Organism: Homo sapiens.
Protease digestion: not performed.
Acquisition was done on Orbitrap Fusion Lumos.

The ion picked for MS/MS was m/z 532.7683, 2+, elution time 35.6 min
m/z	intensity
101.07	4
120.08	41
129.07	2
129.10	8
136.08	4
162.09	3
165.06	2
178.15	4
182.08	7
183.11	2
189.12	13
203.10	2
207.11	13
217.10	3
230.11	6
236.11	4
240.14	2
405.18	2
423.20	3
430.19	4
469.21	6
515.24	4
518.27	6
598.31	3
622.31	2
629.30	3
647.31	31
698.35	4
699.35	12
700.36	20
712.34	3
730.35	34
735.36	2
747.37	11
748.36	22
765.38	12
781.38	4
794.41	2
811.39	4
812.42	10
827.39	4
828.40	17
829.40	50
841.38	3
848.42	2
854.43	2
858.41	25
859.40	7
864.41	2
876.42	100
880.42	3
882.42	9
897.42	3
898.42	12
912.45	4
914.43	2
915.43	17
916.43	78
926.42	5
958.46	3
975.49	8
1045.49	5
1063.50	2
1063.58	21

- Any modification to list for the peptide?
  Yes. Modification entry: oxidation on M3.

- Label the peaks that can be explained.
  876.42 is b7; 730.35 is b6-H2O; 647.31 is b5; 858.41 is b7-H2O; 748.36 is b6; 189.12 is y2; 812.42 is b7-CH4SO; 975.49 is b8; 859.40 is b7-NH3; 518.27 is b4; 101.07 is imm(Q); 629.30 is b5-H2O; 958.46 is b8-NH3; 405.18 is b3; 240.14 is b2-H2O; 848.42 is a7

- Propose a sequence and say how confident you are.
  KEM(ox)LETQVA [confident]

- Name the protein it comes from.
  Centromere protein F (CENPF, P49454), residues 2878 to 2886.

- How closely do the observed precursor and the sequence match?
  That is an error of +0.1 ppm, since the calculated m/z is 532.7683.